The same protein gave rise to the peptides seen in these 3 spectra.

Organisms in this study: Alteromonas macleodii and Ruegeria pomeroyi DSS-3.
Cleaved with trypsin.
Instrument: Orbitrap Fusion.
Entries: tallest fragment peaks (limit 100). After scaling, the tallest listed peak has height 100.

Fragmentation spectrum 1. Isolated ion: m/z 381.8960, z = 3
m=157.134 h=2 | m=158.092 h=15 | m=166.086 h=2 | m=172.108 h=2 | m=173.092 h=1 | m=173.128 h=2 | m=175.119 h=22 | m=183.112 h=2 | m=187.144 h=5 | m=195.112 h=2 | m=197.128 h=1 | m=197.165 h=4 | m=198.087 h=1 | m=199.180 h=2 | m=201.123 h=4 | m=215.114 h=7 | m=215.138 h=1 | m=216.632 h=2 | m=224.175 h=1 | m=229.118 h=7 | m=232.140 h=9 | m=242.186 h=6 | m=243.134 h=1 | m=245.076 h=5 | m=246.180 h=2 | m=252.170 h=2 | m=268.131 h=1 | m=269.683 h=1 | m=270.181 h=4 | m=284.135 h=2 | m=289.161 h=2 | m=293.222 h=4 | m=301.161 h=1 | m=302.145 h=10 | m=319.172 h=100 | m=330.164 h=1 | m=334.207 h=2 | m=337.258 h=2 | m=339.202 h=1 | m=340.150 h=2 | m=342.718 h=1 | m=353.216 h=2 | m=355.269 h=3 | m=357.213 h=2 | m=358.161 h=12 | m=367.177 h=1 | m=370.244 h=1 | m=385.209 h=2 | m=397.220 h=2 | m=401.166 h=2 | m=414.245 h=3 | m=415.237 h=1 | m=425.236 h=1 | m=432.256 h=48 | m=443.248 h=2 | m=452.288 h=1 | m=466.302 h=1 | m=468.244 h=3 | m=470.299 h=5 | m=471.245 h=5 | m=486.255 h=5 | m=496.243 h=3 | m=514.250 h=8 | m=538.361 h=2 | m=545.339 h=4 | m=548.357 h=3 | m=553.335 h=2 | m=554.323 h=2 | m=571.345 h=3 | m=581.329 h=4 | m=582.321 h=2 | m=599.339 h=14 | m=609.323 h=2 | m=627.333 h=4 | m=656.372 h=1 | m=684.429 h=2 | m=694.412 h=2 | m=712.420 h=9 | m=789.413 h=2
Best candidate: LKLDELISGR
Match confidence: 0.99
What each peak is: 158.092: y1-NH3, 173.128: int(IS-CO), 175.119: y1, 183.112: int(IS-H2O), 201.123: int(IS), 215.114: y2-NH3, 215.138: int(EL-CO), 216.632: y4²⁺, 224.175: b2-H2O, 229.118: int(LD), 232.140: y2, 242.186: b2, 243.134: int(EL), 245.076: int(DE), 301.161: y3-H2O, 302.145: y3-NH3, 319.172: y3, 337.258: b3-H2O, 340.150: int(LDE-H2O), 355.269: b3, 357.213: int(KLD), 358.161: int(LDE), 414.245: y4-H2O, 432.256: y4, 443.248: int(ELIS), 452.288: b4-H2O, 470.299: b4, 471.245: int(LDEL), 486.255: int(KLDE), 545.339: y5, 571.345: a5, 581.329: b5-H2O, 599.339: b5, 656.372: y6-H2O, 684.429: a6, 694.412: b6-H2O, 712.420: b6, 789.413: y7

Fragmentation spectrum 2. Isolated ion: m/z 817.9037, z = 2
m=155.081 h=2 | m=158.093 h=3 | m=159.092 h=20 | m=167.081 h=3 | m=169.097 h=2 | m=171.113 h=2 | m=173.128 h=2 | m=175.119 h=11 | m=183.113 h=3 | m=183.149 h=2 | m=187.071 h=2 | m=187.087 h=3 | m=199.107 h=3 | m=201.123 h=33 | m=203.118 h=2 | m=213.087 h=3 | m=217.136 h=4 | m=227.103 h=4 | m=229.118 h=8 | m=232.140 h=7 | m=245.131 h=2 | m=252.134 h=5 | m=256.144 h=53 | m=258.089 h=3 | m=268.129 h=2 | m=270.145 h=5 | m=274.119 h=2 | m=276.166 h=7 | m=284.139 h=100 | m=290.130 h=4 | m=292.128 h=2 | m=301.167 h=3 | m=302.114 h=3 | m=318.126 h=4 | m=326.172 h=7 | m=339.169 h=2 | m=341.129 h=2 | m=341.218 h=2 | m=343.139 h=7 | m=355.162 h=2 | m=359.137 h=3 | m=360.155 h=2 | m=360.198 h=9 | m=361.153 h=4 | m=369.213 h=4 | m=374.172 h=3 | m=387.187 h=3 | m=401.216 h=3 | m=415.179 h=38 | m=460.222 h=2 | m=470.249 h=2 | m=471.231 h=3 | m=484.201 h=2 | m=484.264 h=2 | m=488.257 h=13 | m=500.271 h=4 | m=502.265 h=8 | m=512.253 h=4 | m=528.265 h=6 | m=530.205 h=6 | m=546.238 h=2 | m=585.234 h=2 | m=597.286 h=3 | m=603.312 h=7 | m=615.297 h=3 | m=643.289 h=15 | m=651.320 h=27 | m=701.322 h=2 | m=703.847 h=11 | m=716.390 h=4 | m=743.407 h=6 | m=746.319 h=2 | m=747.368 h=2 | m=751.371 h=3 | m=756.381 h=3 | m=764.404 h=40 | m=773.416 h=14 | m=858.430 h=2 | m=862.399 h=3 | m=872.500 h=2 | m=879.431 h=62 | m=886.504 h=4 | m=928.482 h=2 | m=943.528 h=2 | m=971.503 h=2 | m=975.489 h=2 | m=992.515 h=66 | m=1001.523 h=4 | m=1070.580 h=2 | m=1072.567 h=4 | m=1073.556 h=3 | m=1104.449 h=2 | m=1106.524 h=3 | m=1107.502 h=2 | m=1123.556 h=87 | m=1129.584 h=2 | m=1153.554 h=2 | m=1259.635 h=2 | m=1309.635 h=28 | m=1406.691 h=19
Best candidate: DIPWMIDLYQQGR
Match confidence: 0.99
What each peak is: 158.093: y1-NH3, 159.092: Imm-W, 175.119: y1, 201.123: a2, 217.136: int(MI-CO), 229.118: b2, 232.140: y2, 245.131: int(MI), 256.144: int(PW-CO), 284.139: int(PW), 290.130: int(WM-CO), 292.128: int(YQ), 318.126: int(WM), 326.172: b3, 360.198: y3, 415.179: int(PWM), 470.249: y4-H2O, 471.231: y4-NH3, 488.257: y4, 512.253: b4, 528.265: int(IPWM), 546.238: int(WMID), 615.297: a5, 643.289: b5, 651.320: y5, 703.847: y11²⁺, 756.381: b6, 764.404: y6, 862.399: y7-NH3, 879.431: y7, 975.489: y8-NH3, 992.515: y8, 1106.524: y9-NH3, 1123.556: y9, 1309.635: y10, 1406.691: y11

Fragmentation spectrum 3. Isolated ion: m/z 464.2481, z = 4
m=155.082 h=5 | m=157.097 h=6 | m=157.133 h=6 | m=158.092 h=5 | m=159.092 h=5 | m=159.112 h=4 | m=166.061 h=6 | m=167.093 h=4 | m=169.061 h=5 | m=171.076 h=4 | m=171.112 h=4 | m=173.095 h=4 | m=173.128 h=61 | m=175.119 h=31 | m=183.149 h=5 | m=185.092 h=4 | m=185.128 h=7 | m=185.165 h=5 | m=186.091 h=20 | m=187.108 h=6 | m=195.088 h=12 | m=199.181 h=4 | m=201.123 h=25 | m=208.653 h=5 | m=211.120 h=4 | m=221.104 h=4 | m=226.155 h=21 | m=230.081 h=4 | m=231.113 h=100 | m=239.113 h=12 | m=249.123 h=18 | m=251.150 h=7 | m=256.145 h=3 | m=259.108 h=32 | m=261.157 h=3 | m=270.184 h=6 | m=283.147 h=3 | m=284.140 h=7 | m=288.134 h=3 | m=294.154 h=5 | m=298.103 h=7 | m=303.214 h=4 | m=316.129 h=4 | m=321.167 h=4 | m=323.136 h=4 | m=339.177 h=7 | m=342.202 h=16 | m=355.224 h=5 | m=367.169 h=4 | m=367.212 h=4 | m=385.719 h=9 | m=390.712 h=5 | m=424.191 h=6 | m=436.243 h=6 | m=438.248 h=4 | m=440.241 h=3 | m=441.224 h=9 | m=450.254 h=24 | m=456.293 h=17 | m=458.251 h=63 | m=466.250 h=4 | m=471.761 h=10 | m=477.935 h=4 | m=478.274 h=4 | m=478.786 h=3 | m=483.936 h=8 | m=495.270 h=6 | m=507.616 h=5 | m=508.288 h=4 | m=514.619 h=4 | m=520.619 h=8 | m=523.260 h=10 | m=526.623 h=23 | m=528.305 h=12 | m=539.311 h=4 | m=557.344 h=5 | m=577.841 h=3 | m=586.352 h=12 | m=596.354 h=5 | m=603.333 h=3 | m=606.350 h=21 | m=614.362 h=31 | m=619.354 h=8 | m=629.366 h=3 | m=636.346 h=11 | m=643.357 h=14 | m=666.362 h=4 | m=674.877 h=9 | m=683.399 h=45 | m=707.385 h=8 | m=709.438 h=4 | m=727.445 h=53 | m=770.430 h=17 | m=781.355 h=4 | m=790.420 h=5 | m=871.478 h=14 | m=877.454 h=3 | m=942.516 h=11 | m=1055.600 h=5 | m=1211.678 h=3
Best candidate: EFGATHGVLATSPKPWR
Match confidence: 0.99
What each peak is: 158.092: y1-NH3, 159.092: Imm-W, 175.119: y1, 249.123: a2, 259.108: b2-H2O, 270.184: int(GVL), 294.154: int(HGV), 316.129: b3-H2O, 342.202: y5²⁺, 367.169: int(GATH), 385.719: y6²⁺, 436.243: y7²⁺, 440.241: y3-H2O, 441.224: y3-NH3, 450.254: y12³⁺, 458.251: y3, 466.250: b14³⁺, 471.761: y8²⁺, 483.936: y13³⁺, 507.616: y14³⁺, 526.623: y15³⁺, 528.305: y9²⁺, 577.841: y10²⁺, 586.352: y4, 606.350: y11²⁺, 674.877: y12²⁺, 683.399: y5, 770.430: y6, 781.355: b8-H2O, 871.478: y7, 942.516: y8, 1055.600: y9

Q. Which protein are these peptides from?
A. Oxidoreductase, zinc-binding dehydrogenase family (SPOA0430, Q5LKF1, Ruegeria pomeroyi).

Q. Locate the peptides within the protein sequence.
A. EFGATHGVLATSPKPWR (223-239), DIPWMIDLYQQGR (315-327), LKLDELISGR (328-337).

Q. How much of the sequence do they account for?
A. Of 364 residues, they cover 40 (11%).